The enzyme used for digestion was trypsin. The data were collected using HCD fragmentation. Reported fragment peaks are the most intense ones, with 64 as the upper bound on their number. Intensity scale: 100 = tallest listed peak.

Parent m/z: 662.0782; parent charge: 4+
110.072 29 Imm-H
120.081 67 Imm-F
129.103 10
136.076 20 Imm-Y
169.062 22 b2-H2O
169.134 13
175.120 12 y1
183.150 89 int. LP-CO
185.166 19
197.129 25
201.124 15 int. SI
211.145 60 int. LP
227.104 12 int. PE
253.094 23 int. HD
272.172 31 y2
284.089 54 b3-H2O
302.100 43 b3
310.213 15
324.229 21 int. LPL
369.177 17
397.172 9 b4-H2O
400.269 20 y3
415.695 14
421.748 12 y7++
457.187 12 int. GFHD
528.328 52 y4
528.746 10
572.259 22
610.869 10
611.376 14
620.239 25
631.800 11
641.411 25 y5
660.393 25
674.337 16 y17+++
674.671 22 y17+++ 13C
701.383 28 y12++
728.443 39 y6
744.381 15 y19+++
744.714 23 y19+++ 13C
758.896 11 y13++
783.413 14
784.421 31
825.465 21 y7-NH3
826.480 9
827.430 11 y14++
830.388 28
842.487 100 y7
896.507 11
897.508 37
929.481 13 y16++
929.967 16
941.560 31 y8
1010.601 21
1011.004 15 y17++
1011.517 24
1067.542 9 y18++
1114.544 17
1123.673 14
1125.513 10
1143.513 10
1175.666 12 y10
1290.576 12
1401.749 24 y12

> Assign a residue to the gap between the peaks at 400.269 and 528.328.
Measured gap 128.059 versus residue mass 128.059: a match to glutamine (Q).

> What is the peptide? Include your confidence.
{"EGDLPLYGFHDPESFVNSIQKPR": "very high, 99%"}

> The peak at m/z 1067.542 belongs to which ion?
The signal at m/z 1067.542 is annotated y18++: the last 18 residues (LYGFHDPESFVNSIQKPR), charge 2+.